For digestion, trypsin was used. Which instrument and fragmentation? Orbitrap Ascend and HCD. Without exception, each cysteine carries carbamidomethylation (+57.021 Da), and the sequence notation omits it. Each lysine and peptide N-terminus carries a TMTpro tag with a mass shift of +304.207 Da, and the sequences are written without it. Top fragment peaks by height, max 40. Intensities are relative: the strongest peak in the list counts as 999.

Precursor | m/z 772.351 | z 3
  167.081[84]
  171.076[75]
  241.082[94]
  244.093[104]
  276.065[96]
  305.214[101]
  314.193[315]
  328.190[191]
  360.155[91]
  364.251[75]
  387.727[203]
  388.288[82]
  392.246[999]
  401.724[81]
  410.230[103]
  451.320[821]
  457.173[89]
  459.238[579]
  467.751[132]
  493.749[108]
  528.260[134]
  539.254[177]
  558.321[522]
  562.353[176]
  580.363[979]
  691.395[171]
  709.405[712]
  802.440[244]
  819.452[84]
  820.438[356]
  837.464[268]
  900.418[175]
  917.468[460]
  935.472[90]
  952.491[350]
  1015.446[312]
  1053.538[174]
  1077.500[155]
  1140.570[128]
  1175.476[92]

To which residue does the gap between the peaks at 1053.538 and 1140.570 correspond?
That is a gap of 87.032, so it matches serine (S) (residue mass 87.032).

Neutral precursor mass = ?
The neutral mass is 2314.031 Da, from (m/z − 1.00728) × 3.

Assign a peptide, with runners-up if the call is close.
1. SPS(+79.97)PFDCSTDQEEK: 98%

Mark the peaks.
{"b1": 392.25, "y2": 580.36, "y1": 451.32, "y3": 709.41, "b3-H3PO4": 558.32, "b6-H3PO4": 917.47, "y4-NH3": 820.44, "y5": 952.49, "b6": 1015.45, "y4": 837.46, "b5-H3PO4": 802.44, "y2-H2O": 562.35, "b5": 900.42, "y6": 1053.54, "y3-H2O": 691.40, "b7-H3PO4": 1077.50, "y7": 1140.57, "DQ internal": 244.09, "y4-H2O(2+)": 410.23, "intact tag": 305.21, "DC internal": 276.07, "b7": 1175.48, "PFD internal": 360.16, "y5-NH3": 935.47, "y4-H2O": 819.45, "a1": 364.25}

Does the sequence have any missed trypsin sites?
No missed sites.

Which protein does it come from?
Chromodomain-helicase-DNA-binding protein 6 (CHD6, Q8TD26), residues 34 to 47.

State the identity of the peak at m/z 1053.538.
m/z 1053.538 = y6; the last 6 residues (TDQEEK), charge 1+.

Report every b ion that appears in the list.
b1, b5, b6 and b7.